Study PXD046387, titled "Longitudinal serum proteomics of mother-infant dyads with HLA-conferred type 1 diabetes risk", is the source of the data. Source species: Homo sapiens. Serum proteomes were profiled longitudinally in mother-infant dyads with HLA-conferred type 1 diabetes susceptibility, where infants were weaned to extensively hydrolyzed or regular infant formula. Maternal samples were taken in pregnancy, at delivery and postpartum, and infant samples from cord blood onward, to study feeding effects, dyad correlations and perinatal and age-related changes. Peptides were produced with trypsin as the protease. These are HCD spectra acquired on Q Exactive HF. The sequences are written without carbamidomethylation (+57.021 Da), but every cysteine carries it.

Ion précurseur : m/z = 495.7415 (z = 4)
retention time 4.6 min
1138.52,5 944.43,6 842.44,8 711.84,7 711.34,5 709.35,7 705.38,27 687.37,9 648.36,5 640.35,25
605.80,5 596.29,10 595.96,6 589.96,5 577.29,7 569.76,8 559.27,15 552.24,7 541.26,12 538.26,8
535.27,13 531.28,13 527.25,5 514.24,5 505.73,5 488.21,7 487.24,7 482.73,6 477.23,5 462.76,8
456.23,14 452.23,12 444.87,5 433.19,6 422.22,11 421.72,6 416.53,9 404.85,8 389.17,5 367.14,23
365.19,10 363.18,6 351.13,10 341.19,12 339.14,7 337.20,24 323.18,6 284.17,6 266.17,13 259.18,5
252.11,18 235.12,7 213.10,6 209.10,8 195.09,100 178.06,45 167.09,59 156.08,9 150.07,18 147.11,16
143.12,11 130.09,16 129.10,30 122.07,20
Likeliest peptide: GHGLGHGHEQQHGLGHGHK
Probability: 99%
Molecular formula: C83H122N34O24
Calculated monoisotopic mass: 1978.9371 Da
Precursor error: -0.1 ppm
Matched intensity: 55%
Backbone bonds with an ion: 13 of 18
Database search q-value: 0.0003
Precursor neutral mass: 1978.937 Da
Residues whose order the peaks leave open: G1-H2, G7-Q10, G15-H16
Fragment assignments:
* 147.11 = y1
* 284.17 = y2
* 341.19 = y3
* 535.27 = y5
* 648.36 = y6
* 705.38 = y7
* 842.44 = y8
* 421.72 = y8 2+
* 711.34 = y13 2+
* 595.96 = y17 3+
* 195.09 = b2
* 252.11 = b3
* 365.19 = b4
* 422.22 = b5
* 559.27 = b6
* 505.73 = b10 2+
* 1138.52 = b11
* 569.76 = b11 2+
* 444.87 = b13 3+
* 129.10 = y1-H2O
* 130.09 = y1-NH3
* 323.18 = y3-H2O
* 167.09 = a2
* 337.20 = a4
* 531.28 = a6
* 389.17 = int GHGH
* 596.29 = y17 3+ 13C
* 711.84 = y13 2+ 13C